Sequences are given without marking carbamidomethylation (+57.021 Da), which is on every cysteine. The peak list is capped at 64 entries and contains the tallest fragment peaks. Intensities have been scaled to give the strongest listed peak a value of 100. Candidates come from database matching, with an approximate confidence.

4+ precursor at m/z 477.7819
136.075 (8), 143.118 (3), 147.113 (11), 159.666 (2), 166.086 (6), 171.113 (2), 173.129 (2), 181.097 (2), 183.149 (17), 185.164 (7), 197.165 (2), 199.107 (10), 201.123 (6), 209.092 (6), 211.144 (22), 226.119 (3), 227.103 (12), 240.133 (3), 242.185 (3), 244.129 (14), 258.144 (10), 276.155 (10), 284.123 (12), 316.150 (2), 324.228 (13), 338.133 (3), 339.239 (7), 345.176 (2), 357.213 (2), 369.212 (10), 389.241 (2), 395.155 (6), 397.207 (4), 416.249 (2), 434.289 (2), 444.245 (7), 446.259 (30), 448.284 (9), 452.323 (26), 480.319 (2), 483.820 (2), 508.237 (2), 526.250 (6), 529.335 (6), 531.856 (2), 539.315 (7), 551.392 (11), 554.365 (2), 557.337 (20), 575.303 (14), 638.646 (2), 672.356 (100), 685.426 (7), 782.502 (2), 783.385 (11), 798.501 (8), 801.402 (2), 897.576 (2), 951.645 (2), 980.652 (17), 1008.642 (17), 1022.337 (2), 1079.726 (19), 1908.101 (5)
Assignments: 147.113: y1, 276.155: y2, 389.241: y3, 446.259: y4, 575.303: y5, 672.356: y6, 801.402: y7, 244.129: b2, 345.176: b3, 444.245: b4, 557.337: b5, 685.426: b6, 448.284: b8 2+, 1008.642: b9, 554.365: b10 2+, 258.144: y2-H2O, 783.385: y7-H2O, 226.119: b2-H2O, 227.103: b2-NH3, 539.315: b5-H2O, 416.249: a4, 529.335: a5, 980.652: a9, 1908.101: parent, 143.118: GL-CO internal, 171.113: GL internal, 173.129: TV-CO internal, 183.149: PL-CO internal, 201.123: TV internal, 211.144: PL internal, 242.185: IK internal, 284.123: PEG internal, 316.150: DTV internal, 324.228: PLL internal, 339.239: IKP internal, 397.207: PEGL internal, 452.323: IKPL internal, 526.250: PEGLE internal
Top hit: KDTVIKPLLVEPEGLEK
Assignment confidence: 0.99
Other candidates: -
Chemical formula: C87H150N20O27
Monoisotopic mass: 1907.0979 Da
Error: +0.3 ppm
Matched intensity: 78%
Backbone bonds with an ion: 14 of 16
Protein match: Alpha-2-macroglobulin (A2M, P01023)
Species: Homo sapiens
Neutral mass: 1907.098 Da
Order taken from the database: K1-D2, P7-L8

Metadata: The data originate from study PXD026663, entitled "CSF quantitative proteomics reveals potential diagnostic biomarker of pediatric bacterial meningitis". Sample: Homo sapiens. Sample conditions: material: cerebrospinal fluid. The enzyme used for digestion was trypsin. The instrument used was Q Exactive. The software merged each recognised isotope cluster into one peak at charge 1.